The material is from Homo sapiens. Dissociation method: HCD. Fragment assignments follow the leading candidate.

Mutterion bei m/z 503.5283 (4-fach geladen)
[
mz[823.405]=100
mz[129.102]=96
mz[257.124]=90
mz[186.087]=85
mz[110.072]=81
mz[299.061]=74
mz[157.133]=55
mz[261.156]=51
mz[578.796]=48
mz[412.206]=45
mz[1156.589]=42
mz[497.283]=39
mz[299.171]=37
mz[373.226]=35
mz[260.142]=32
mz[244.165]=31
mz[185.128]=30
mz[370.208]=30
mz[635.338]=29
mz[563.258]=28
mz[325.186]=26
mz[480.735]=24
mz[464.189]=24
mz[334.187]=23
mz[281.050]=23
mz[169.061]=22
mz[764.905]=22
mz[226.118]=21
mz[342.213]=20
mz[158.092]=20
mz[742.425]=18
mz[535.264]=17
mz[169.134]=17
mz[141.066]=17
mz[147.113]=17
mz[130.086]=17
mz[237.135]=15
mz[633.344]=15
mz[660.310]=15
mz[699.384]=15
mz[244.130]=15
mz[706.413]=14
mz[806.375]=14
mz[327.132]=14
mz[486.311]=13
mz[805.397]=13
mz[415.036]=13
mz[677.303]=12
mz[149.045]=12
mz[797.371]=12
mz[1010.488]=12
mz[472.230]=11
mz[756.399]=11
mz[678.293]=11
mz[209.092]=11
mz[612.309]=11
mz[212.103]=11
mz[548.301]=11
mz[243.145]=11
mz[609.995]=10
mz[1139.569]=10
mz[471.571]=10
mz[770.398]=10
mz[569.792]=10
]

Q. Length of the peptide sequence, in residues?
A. Its length is 19 residues.

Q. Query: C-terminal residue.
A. It is lysine (K).

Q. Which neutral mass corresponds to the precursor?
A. Subtract 1.00728 from the m/z and multiply the result by 4: 2010.084 Da.

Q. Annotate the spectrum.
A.
147.113,y1
261.156,y2
497.283,y4
612.309,y5
823.405,y7
412.206,y7++
480.735,y8++
1156.589,y10
578.796,y10++
635.338,y11++
699.384,y12++
129.102,y1-H2O
130.086,y1-NH3
243.145,y2-H2O
244.130,y2-NH3
342.213,y3-H2O
805.397,y7-H2O
806.375,y7-NH3
1139.569,y10-NH3
569.792,y10-H2O++
327.132,int PND
334.187,int PVH
464.189,int HPND
563.258,int PNDHV
660.310,int PVHPND
677.303,int PNDHVN
110.072,immonium H

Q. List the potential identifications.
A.
1. LGGELGSKIPVHPNDHVNK - 90%

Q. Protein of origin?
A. Fumarate hydratase, mitochondrial (FH, P07954), residues 165 to 183.

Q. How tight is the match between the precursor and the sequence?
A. m/z (calc) = 503.5234; error = +9.6 ppm.